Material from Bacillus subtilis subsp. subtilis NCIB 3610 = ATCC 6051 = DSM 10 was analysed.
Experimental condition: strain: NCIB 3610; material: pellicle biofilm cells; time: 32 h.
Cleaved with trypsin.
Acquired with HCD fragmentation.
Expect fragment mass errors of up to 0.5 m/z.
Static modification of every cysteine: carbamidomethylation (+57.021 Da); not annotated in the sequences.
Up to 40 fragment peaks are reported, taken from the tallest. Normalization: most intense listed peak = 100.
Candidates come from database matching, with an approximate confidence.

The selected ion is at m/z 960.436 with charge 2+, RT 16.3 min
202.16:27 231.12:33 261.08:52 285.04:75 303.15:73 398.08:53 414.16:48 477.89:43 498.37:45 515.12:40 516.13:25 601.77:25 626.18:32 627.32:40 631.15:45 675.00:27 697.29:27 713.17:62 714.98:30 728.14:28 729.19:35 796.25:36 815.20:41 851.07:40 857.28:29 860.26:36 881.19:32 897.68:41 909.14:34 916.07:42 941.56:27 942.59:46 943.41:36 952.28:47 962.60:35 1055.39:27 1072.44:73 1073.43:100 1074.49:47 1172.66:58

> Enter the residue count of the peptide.
Residue count: 17.

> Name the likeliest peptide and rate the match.
SNTETESVNTETQTHNK
Est. probability: 0.99
Other candidates: none

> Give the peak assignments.
y2 = 261.08; y3 = 398.08; y5 = 627.32; y6 = 728.14; y7 = 857.28; y9 = 1072.44; b2 = 202.16; b3 = 303.15; y9-NH3 = 1055.39; b3-H2O = 285.04; b4-H2O = 414.16; b5-H2O = 515.12

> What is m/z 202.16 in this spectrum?
m/z 202.16 is assigned as b2, that is, the first 2 residues (SN), charge 1+.